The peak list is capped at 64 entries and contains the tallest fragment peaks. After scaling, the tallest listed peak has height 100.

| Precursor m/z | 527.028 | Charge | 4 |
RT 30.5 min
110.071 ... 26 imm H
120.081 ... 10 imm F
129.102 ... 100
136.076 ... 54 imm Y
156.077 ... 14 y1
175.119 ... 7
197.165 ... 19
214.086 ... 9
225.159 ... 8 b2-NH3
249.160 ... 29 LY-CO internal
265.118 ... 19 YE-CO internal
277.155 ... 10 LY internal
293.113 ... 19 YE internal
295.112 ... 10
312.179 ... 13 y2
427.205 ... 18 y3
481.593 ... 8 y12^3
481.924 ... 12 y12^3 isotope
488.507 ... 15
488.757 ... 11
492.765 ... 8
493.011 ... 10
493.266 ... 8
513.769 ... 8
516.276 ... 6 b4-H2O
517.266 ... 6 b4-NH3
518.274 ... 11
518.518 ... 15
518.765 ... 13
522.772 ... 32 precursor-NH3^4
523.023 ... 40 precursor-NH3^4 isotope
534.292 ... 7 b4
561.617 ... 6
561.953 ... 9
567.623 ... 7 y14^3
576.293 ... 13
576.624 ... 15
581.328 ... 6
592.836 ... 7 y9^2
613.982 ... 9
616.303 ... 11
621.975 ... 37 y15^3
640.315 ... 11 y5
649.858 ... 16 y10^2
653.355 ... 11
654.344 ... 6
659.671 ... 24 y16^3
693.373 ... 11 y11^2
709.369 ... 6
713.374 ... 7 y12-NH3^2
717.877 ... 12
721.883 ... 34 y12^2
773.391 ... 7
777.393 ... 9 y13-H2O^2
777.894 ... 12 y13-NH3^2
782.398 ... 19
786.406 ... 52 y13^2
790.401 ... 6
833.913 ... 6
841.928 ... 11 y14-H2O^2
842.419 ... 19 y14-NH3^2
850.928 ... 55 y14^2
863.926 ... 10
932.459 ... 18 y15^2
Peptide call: KLYEEGSNKRLFNVDRH
Posterior probability: 0.99
Formula: C92H145N29O28
Explained intensity: 63%
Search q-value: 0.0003
Source protein: Proteasome subunit alpha type-3 (PSMA3, P25788)
Residues: 57-73
Protein's organism: Homo sapiens
Measured neutral mass: 2104.083 Da

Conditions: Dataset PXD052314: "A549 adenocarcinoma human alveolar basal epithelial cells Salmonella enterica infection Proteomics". The study covers Escherichia coli and Homo sapiens. Experimental condition: strain: A549; material: cells. Keep in mind that nobody digested this sample with a protease before measuring it. MS2 spectra: HCD, acquired on Orbitrap Exploris 480.